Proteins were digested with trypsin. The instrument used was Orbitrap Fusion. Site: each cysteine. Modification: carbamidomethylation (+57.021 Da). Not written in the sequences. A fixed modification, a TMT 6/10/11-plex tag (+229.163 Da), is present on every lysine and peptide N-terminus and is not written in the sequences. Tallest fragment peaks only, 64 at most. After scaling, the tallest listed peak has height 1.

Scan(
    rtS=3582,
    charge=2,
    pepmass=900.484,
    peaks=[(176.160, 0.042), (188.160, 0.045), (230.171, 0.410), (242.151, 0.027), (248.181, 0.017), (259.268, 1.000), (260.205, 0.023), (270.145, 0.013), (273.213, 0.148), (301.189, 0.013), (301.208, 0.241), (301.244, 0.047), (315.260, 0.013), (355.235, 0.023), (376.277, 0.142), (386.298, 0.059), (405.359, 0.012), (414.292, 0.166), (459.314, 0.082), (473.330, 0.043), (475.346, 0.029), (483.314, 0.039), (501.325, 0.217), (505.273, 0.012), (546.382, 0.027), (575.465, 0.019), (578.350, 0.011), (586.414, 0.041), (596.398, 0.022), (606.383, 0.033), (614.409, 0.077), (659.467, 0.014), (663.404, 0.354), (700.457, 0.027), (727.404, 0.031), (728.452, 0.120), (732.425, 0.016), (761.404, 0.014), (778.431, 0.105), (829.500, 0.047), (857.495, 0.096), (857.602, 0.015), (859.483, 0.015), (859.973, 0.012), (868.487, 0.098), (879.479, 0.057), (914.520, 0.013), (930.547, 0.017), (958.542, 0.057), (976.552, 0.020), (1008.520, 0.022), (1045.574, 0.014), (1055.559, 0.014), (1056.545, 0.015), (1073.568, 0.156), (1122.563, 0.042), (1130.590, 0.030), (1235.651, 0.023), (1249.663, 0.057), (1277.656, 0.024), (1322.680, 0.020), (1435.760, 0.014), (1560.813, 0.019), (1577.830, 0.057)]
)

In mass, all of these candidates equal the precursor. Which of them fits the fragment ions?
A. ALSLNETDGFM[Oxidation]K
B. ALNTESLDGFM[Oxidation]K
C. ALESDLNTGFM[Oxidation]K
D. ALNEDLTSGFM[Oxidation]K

Choice A, ALSLNETDGFM[Oxidation]K. Series b and y, matched ions: 12 for A, 8 for B, 8 for C and 7 for D.

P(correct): 99%
Matched peaks:
  230.171 intact tag
  663.404 y4-64
  301.208 b1
  501.325 b3
  414.292 b2
  1073.568 b8
  273.213 a1
  376.277 y1
  728.452 b5
  778.431 y5-64
  868.487 precursor-64(2+)
  857.495 b6
  459.314 y2-64
  614.409 b4
  386.298 a2
  1249.663 a10
  879.479 y6-64
  958.542 b7
  829.500 a6
  473.330 a3
  1122.563 y8-64
  586.414 a4
  483.314 b3-18
  606.383 y3-64
  727.404 y4
  1130.590 b9
  700.457 a5
  1277.656 b10
  1235.651 y9-64
  1008.520 y7-64
  596.398 b4-18
  1322.680 y10-64
  930.547 a7
  1056.545 b8-17
  1435.760 y11-64
  1055.559 b8-18
  1045.574 a8